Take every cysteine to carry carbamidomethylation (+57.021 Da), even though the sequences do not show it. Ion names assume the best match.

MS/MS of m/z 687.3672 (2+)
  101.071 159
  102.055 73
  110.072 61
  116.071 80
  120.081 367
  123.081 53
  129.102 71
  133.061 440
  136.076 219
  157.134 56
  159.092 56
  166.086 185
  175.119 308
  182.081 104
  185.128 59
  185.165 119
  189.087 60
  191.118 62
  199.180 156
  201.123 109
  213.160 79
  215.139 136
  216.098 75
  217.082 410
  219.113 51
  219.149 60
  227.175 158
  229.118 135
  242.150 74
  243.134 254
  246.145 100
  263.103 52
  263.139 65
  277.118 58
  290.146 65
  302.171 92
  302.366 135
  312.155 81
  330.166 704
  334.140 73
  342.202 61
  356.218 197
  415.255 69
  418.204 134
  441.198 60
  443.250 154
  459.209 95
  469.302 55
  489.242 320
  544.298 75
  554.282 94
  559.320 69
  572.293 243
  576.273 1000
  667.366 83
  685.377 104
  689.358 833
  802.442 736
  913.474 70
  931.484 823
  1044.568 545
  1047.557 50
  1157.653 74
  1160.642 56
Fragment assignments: {"y(1) +R": 175.119, "y(2) +D": 290.146, "y(3) +Q": 418.204, "y(4) +A": 489.242, "y(5) +S": 576.273, "y(6) +L": 689.358, "y(7) +L": 802.442, "y(8) +E": 931.484, "y(9) +L": 1044.568, "y(10) +I": 1157.653, "b(2) +TD": 217.082, "b(3) +I": 330.166, "b(4) +L": 443.250, "b(5) +E": 572.293, "b(6) +L": 685.377, "y(8)-H2O": 913.474, "b(3)-H2O": 312.155, "b(5)-H2O": 554.282, "b(6)-H2O": 667.366, "a(2)": 189.087, "a(3)": 302.171, "a(4)": 415.255, "a(5)": 544.298, "internal-IL-CO": 199.180, "internal-LS": 201.123, "internal-LE-CO": 215.139, "internal-IL": 227.175, "internal-DI": 229.118, "internal-LE": 243.134, "internal-DIL": 342.202, "internal-ILE": 356.218, "internal-ILEL": 469.302, "Imm-Q": 101.071, "Imm-E": 102.055}
Top candidate: TDILELLSAQDR - 0.99
PTMs: none | Theoretical neutral mass: 1372.7198 Da | Precursor error: +0.0 ppm | Bond coverage: 10 of 11 | Measured neutral mass: 1372.720 Da

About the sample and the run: In terms of species, the sample is from Legionella pneumophila. Proteolytic enzyme: trypsin. Peptides were fragmented with HCD and the spectra were recorded on Q Exactive.